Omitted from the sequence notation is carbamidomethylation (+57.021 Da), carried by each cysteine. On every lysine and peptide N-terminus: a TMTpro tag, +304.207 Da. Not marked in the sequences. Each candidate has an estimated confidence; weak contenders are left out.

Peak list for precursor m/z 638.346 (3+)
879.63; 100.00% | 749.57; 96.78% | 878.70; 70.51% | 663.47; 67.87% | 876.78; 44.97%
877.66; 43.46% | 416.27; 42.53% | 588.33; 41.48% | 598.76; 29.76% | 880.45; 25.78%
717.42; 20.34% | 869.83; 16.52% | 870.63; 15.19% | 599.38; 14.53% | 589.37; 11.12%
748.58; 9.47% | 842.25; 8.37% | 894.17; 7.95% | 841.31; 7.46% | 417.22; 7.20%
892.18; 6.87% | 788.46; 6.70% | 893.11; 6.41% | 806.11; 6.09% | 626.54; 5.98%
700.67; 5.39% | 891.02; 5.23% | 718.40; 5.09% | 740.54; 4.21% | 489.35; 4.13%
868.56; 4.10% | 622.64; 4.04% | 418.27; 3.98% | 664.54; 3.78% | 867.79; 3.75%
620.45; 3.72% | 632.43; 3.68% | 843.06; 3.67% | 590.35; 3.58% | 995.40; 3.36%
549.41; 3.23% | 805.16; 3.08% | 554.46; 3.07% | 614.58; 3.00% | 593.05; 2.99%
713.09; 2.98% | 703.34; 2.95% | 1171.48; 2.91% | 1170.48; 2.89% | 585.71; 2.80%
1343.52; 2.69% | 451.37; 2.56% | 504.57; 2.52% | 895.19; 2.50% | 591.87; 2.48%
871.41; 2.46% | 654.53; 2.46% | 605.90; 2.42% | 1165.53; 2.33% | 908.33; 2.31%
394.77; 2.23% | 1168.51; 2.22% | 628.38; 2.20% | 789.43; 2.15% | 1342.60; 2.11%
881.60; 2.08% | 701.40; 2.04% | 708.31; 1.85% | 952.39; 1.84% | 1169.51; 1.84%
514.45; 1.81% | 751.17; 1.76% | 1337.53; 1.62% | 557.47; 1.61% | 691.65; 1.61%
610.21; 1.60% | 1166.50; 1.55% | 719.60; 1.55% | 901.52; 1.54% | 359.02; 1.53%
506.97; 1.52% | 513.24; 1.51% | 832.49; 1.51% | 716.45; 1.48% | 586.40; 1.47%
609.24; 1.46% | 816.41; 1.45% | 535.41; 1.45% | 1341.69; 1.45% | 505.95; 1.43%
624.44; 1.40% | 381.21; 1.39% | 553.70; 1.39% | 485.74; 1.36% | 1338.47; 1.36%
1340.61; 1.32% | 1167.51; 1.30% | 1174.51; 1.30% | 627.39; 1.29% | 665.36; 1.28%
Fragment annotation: no ion series assigned
Best candidate: unidentified
Observed mass: 1912.016 Da

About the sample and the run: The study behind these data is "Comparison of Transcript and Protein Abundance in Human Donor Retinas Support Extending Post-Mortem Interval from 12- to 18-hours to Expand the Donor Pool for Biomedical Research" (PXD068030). The sample under study is from Homo sapiens. The sample: material: retina (macular punch inferior to fovea); mixed in multiplex: post-mortem interval 12 h and 18 h, 7 donors; fraction: high pH fraction 25% acetonitrile. Proteolysis was carried out with trypsin. Recorded with CID fragmentation (instrument: Orbitrap Eclipse). The fragment scans are low resolution (about ±0.5 m/z).